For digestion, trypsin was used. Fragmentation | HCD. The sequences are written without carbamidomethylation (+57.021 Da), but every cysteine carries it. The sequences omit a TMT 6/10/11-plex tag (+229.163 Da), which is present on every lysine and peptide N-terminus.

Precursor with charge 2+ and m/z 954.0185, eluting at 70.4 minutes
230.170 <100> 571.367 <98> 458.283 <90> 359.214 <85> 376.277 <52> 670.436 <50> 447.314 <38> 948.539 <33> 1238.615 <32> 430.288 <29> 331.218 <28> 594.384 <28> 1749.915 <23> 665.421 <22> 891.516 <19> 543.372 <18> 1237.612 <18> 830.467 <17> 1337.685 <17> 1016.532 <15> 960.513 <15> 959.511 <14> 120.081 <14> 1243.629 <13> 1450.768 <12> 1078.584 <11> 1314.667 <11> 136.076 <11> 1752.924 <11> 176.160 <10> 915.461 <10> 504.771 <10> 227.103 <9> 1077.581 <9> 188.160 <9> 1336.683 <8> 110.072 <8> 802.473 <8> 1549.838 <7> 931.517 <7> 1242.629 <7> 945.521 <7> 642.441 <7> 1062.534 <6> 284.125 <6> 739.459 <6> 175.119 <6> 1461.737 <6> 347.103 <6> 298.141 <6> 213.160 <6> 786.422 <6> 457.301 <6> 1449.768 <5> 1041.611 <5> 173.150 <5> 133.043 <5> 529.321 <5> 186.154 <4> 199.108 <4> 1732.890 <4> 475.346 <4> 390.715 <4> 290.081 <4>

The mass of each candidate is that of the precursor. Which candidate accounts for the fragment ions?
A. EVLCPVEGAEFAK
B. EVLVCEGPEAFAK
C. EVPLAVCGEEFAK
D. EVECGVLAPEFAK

Candidate B: EVLVCEGPEAFAK. Matched b and y ion counts: 8 for A, 18 for B, 7 for C and 8 for D.

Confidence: 0.99
Explained peaks:
376.277	y1+
447.314	y2+
594.384	y3+
665.421	y4+
891.516	y6+
948.539	y7+
1077.581	y8+
1237.612	y9+
1336.683	y10+
1449.768	y11+
359.214	b1+
458.283	b2+
571.367	b3+
670.436	b4+
830.467	b5+
959.511	b6+
1016.532	b7+
1242.629	b9+
931.517	y7-NH3+
331.218	a1+
430.288	a2+
543.372	a3+
642.441	a4+
802.473	a5+
199.108	PE-CO internal
213.160	VL internal
227.103	PE internal
284.125	EGP internal
290.081	CE internal
298.141	PEA internal
347.103	CEG internal
120.081	imm F
133.043	imm C(cam)
230.170	tag ion
960.513	b6+ isotope
1078.584	y8+ isotope